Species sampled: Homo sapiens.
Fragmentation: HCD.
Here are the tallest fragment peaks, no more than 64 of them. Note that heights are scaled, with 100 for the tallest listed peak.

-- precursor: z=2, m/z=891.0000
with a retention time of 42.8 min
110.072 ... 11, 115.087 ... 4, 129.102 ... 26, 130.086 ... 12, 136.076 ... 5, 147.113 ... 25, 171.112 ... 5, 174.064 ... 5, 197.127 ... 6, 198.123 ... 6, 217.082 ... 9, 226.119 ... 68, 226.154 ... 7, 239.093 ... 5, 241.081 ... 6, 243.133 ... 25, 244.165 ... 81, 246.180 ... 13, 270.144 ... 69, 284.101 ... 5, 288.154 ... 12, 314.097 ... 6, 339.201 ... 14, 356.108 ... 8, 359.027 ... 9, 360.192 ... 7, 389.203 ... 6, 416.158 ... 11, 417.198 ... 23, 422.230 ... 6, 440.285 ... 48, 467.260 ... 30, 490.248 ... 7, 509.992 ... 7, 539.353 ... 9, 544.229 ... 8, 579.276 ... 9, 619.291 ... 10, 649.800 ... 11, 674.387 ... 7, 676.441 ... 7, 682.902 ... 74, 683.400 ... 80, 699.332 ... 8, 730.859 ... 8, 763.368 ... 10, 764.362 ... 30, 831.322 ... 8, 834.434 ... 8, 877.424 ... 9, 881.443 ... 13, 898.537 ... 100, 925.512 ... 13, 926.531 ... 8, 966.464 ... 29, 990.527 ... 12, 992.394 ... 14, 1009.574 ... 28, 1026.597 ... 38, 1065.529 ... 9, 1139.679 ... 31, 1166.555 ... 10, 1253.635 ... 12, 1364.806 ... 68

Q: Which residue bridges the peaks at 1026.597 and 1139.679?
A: The match is leucine or isoleucine (L/I): gap 113.082, residue mass 113.084.

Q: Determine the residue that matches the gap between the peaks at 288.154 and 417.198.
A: With a residue mass of 129.043, glutamate (E) matches the gap of 129.044.

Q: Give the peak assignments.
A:
- 147.113: y1
- 244.165: y2
- 440.285: y4
- 539.353: y5
- 898.537: y8
- 1026.597: y9
- 1139.679: y10
- 682.902: y12^2
- 288.154: b3
- 417.198: b4
- 129.102: y1-H2O
- 130.086: y1-NH3
- 226.154: y2-H2O
- 1009.574: y9-NH3
- 674.387: y12-NH3^2
- 270.144: b3-H2O
- 389.203: a4
- 197.127: int. PV
- 198.123: int. PQ-CO
- 226.119: int. PQ
- 243.133: int. LE
- 339.201: int. PQI
- 360.192: int. PVY
- 467.260: int. PQIQ
- 136.076: Imm-Y
- 683.400: y12^2 M+1

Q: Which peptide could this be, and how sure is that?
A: SSLEPQIQPVYVPVPK
Est. probability: 0.90
Other contenders: none close

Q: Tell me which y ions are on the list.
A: y1, y2, y4, y5, y8, y9, y10 and y12.

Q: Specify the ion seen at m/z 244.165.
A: The annotation at m/z 244.165 is y2, which stands for the last 2 residues (PK), charge 1+.

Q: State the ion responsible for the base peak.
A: Ion: y8. m/z: 898.537. Corresponds to the last 8 residues (PVYVPVPK), charge 1+.

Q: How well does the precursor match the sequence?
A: We calculate m/z 890.9958, so the error is +4.7 ppm.